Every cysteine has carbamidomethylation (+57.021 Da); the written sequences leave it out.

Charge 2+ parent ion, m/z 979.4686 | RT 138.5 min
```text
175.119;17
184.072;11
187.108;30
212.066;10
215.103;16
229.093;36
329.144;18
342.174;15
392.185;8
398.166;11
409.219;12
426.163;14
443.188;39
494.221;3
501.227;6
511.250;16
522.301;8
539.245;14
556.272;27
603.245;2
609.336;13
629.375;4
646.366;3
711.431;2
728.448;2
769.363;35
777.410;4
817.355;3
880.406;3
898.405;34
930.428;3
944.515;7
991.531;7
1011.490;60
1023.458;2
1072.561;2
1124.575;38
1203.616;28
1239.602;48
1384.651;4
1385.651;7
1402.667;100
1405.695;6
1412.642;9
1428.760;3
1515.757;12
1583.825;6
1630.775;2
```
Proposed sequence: DVNNIYDILECSLYAR (very strong, 99%)
Chemical formula: C85H132N22O29S
Calculated mass: 1956.9251 Da
Error: -1.3 ppm
Matched intensity: 79%
Source protein: Complement C3 (LOC106569365, A0A1S3LZ12)
Position in protein: 306-321
Neutral mass: 1956.923 Da
Order taken from the database: D1-V2, Y14-A15
Assignments: y1 = 175.119 | a2 = 187.108 | b2 = 215.103 | NN internal = 229.093 | b3 = 329.144 | NNI internal = 342.174 | y3 = 409.219 | b4-NH3 = 426.163 | b4 = 443.188 | y4 = 522.301 | b5-NH3 = 539.245 | b5 = 556.272 | y5 = 609.336 | y6 = 769.363 | y7 = 898.405 | b8-NH3 = 930.428 | y8 = 1011.490 | y9 = 1124.575 | y10 = 1239.602 | y11-H2O = 1384.651 | y11-NH3 = 1385.651 | y11 = 1402.667 | y12 = 1515.757

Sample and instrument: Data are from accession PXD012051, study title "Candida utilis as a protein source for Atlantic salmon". The sample material stems from Salmo salar. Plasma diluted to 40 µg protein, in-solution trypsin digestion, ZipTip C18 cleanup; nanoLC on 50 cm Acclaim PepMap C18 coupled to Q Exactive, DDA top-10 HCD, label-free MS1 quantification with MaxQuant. Sample conditions: material: blood plasma. Proteins were cut into peptides with trypsin. Measured on Q Exactive.